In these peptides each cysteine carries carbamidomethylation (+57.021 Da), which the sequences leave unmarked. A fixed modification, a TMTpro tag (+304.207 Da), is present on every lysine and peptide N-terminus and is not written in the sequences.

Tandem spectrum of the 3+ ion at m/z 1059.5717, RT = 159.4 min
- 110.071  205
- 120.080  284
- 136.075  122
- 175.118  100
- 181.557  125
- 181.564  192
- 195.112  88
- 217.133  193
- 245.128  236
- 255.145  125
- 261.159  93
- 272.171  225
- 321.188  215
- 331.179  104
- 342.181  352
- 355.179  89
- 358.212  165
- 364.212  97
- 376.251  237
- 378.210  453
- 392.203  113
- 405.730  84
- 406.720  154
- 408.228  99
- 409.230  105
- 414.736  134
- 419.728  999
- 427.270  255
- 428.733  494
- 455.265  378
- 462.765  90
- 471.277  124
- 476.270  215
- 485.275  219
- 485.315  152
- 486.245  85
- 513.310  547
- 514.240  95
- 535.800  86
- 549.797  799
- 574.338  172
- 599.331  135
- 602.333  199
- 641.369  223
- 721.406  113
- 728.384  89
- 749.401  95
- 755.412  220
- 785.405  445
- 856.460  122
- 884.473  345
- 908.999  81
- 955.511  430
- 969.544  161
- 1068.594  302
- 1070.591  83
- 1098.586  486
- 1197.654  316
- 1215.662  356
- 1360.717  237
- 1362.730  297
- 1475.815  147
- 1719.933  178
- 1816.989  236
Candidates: {"AHQNTLEVYPPFLFFLAVGGVYHPR": "almost certain, 99%"}
PTMs: only the fixed ones; Calculated monoisotopic mass: 3175.6932 Da; Cleavages seen: 21 of 24; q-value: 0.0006; Neutral mass: 3175.693 Da; Order taken from the database: P11-F12, G20-Y22
Explained peaks:
- 110.071  205 = Imm-H
- 120.080  284 = Imm-F
- 136.075  122 = Imm-Y
- 175.118  100 = y1
- 181.557  125 = n/a
- 181.564  192 = n/a
- 195.112  88 = int. PP
- 217.133  193 = int. PF-CO
- 245.128  236 = int. PF
- 255.145  125 = y2-NH3
- 261.159  93 = int. FL
- 272.171  225 = y2
- 321.188  215 = b3++
- 331.179  104 = n/a
- 342.181  352 = int. PPF
- 355.179  89 = n/a
- 358.212  165 = int. PFL
- 364.212  97 = n/a
- 376.251  237 = b1
- 378.210  453 = b4++
- 392.203  113 = y3-NH3
- 405.730  84 = n/a
- 406.720  154 = n/a
- 408.228  99 = int. FLF
- 409.230  105 = y3
- 414.736  134 = n/a
- 419.728  999 = b5-H2O++
- 427.270  255 = n/a
- 428.733  494 = b5++
- 455.265  378 = int. PPFL
- 462.765  90 = n/a
- 471.277  124 = n/a
- 476.270  215 = b6-H2O++
- 485.275  219 = b6++
- 485.315  152 = a2
- 486.245  85 = n/a
- 513.310  547 = b2
- 514.240  95 = n/a
- 535.800  86 = n/a
- 549.797  799 = b7++
- 574.338  172 = n/a
- 599.331  135 = b8++
- 602.333  199 = int. PPFLF
- 641.369  223 = b3
- 721.406  113 = n/a
- 728.384  89 = y6
- 749.401  95 = int. PPFLFF
- 755.412  220 = b4
- 785.405  445 = y7
- 856.460  122 = b5
- 884.473  345 = y8
- 908.999  81 = y16++
- 955.511  430 = y9
- 969.544  161 = b6
- 1068.594  302 = y10
- 1070.591  83 = a7
- 1098.586  486 = b7
- 1197.654  316 = b8
- 1215.662  356 = y11
- 1360.717  237 = b9
- 1362.730  297 = y12
- 1475.815  147 = y13
- 1719.933  178 = y15
- 1816.989  236 = y16

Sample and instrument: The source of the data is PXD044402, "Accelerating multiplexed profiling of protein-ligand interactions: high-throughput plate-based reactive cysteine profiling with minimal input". Sampled organism(s): Homo sapiens. Recorded for this sample: strain: HEK293T; material: cell lysate; extract: DBIA-labelled cysteine peptides, streptavidin enrichment. Protein cleavage by trypsin. Spectra were recorded on Orbitrap Eclipse using HCD fragmentation.